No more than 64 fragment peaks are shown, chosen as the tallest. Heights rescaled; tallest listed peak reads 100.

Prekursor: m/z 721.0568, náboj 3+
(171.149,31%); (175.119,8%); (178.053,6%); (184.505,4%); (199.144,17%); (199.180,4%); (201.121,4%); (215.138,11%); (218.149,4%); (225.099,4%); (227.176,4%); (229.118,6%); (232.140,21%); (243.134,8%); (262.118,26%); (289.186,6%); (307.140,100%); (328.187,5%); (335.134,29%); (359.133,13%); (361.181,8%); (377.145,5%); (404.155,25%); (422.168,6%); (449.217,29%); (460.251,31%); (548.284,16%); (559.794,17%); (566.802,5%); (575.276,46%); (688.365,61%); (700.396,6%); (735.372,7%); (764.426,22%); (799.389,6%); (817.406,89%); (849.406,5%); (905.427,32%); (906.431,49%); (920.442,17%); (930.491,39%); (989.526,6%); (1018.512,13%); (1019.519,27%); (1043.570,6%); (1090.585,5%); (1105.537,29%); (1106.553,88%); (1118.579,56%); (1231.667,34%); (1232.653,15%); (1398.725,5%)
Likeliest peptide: VVEIVHSPAGELLELDVEGR
How sure: 99%
PTMs: none; Elemental formula: C95H157N25O32; Theoretical neutral mass: 2160.1426 Da; Cleavages seen: 13 of 19; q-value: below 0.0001
Identified fragments:
(171.149,31%) a2; (175.119,8%) y1; (178.053,6%) unknown; (184.505,4%) unknown; (199.144,17%) b2; (199.180,4%) internal-LL-CO; (201.121,4%) internal-VE-CO; (215.138,11%) internal-EI-CO; (218.149,4%) unknown; (225.099,4%) internal-HS; (227.176,4%) internal-LL; (229.118,6%) internal-VE; (232.140,21%) y2; (243.134,8%) internal-EI; (262.118,26%) unknown; (289.186,6%) unknown; (307.140,100%) unknown; (328.187,5%) b3; (335.134,29%) unknown; (359.133,13%) unknown; (361.181,8%) y3; (377.145,5%) unknown; (404.155,25%) unknown; (422.168,6%) unknown; (449.217,29%) unknown; (460.251,31%) y4; (548.284,16%) unknown; (559.794,17%) b11++; (566.802,5%) unknown; (575.276,46%) y5; (688.365,61%) y6; (700.396,6%) unknown; (735.372,7%) unknown; (764.426,22%) b7; (799.389,6%) y7-H2O; (817.406,89%) y7; (849.406,5%) unknown; (905.427,32%) unknown; (906.431,49%) unknown; (920.442,17%) unknown; (930.491,39%) y8; (989.526,6%) b10; (1018.512,13%) unknown; (1019.519,27%) unknown; (1043.570,6%) y9; (1090.585,5%) a11; (1105.537,29%) unknown; (1106.553,88%) unknown; (1118.579,56%) b11; (1231.667,34%) b12; (1232.653,15%) unknown; (1398.725,5%) unknown

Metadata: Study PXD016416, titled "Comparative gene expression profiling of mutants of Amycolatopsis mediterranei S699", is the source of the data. Sample species: Amycolatopsis mediterranei S699. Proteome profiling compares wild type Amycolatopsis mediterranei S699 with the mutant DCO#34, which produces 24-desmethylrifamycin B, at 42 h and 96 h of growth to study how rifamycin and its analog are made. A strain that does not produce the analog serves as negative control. Sample conditions: material: cells. Proteins were proteolysed with trypsin. Data were collected on Q Exactive.